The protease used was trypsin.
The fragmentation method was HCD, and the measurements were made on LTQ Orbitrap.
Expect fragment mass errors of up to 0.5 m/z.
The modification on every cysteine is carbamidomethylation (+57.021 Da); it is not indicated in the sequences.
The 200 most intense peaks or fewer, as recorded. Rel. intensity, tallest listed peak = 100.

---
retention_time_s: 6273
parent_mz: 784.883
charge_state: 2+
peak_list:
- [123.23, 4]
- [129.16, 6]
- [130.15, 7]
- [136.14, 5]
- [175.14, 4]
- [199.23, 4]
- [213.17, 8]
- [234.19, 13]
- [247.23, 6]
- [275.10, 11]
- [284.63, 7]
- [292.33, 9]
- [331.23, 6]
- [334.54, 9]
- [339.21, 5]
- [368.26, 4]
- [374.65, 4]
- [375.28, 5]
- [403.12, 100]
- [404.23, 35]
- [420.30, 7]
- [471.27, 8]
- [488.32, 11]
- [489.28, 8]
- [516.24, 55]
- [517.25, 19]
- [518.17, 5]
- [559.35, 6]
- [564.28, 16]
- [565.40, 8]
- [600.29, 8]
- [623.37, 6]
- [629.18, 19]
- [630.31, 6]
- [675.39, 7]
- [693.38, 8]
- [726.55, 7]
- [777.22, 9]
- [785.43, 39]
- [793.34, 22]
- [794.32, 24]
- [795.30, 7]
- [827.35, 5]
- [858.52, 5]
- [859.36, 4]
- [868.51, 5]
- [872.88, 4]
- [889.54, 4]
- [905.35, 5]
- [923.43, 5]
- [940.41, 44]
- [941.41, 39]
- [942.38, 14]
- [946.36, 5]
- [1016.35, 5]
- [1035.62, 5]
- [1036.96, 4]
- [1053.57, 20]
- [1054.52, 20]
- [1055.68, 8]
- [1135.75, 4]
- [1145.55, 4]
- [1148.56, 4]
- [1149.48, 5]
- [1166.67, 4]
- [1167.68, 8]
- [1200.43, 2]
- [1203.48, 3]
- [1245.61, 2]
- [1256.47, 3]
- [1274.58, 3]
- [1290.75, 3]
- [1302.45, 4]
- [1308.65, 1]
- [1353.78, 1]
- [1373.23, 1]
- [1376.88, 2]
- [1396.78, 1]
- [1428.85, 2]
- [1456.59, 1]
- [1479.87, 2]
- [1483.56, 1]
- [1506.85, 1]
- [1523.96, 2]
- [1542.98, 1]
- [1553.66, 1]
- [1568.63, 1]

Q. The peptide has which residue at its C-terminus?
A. Lysine, K.

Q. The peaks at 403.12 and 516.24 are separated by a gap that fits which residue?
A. Observed difference: 113.12. Matching residue: leucine or isoleucine (L/I). Residue mass: 113.08.

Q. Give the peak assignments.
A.
129.16: y1-H2O
130.15: y1-NH3
136.14: immonium Y
234.19: y2
247.23: a2
275.10: b2
375.28: a3
403.12: b3
404.23: b3 M+1
420.30: y4
488.32: a4
516.24: b4
517.25: b4 M+1
564.28: y6
629.18: b5
630.31: b5 M+1
675.39: y7-NH3
793.34: y8
923.43: y9-NH3
940.41: y9
1035.62: y10-H2O
1053.57: y10
1148.56: y11-H2O
1166.67: y11

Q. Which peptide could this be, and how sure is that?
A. [Gln->pyro-Glu]-QYQLLFTQGSGESK
Probability: 99%